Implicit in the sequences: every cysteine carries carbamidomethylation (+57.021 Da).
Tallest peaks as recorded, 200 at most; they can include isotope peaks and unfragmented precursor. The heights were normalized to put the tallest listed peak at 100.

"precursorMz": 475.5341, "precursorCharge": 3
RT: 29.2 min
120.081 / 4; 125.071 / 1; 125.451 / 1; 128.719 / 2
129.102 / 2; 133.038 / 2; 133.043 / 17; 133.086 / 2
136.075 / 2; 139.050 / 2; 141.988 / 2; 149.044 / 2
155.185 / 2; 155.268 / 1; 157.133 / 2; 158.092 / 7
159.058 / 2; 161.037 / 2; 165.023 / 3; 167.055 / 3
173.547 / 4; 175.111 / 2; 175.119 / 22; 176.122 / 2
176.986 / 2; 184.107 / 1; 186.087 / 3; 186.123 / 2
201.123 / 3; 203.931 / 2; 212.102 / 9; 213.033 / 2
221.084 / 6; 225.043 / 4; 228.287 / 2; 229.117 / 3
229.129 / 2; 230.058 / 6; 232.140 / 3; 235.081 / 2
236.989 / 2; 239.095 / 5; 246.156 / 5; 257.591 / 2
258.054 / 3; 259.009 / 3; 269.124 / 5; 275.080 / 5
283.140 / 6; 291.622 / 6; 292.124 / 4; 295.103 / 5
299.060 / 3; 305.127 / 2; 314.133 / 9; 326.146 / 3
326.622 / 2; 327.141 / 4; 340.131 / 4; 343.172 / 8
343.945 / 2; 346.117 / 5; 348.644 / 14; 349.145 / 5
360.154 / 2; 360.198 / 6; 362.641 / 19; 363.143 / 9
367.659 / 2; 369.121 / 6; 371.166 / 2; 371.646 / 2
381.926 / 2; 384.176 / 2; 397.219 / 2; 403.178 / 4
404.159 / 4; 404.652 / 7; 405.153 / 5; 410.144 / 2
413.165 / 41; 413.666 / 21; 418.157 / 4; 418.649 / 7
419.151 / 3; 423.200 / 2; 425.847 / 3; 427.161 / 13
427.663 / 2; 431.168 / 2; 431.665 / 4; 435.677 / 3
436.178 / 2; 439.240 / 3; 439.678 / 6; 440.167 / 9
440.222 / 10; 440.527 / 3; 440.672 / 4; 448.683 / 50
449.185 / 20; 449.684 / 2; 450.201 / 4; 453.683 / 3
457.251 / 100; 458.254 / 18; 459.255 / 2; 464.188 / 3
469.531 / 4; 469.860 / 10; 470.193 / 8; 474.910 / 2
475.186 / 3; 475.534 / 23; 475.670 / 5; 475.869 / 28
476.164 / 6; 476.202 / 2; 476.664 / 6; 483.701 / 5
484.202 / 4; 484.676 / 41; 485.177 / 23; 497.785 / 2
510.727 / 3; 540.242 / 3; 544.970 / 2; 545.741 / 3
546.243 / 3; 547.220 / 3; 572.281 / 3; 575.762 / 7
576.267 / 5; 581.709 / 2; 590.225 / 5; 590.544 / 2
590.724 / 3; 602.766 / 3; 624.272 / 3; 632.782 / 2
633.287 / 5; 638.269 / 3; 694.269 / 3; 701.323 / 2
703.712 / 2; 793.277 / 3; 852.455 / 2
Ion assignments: y1 = 175.119, y2 = 246.156, y3 = 360.198, y4 = 457.251, y4^2 = 229.129, y7^2 = 427.161, y8^2 = 483.701, y9^2 = 540.242, y10^2 = 575.762, y10^3 = 384.176, y11^2 = 632.782, b2 = 275.080, b3 = 346.117, b5 = 572.281, y1-17 = 158.092, y3-17 = 343.172, y4-18 = 439.240, y4-17 = 440.222, y7-18^2 = 418.157, y7-17^2 = 418.649, y11-17^2 = 624.272, b2-17 = 258.054, a1 = 133.043, p-18^3 = 469.531, p-17^3 = 469.860, p^3 = 475.534, internal PNA = 283.140, y1 13C = 176.122, y7-17^2 13C = 419.151, y7^2 13C = 427.663, y4 13C = 458.254, y4 13C2 = 459.255, p-17^3 13C = 470.193, p^3 13C = 475.869, p^3 13C2 = 476.202, y8^2 13C = 484.202, y10^2 13C = 576.267
Best hit: CNAIINEDPNAR + a calcium ion in place of two protons (+37.947 Da) (site open)
Confidence: good
From protein: Kinesin-like protein KIF1C (KIF1C, O43896); Location: 350-361; Taxon: Homo sapiens

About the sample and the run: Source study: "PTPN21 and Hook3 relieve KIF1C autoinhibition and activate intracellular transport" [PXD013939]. Organism: Homo sapiens. Conditions of this sample: material: purified recombinant KIF1C-GFP; treatment: none (KIF1C alone); salt: 150 mM NaCl. The peptides result from digestion with trypsin. What were the spectra measured on? Orbitrap Fusion.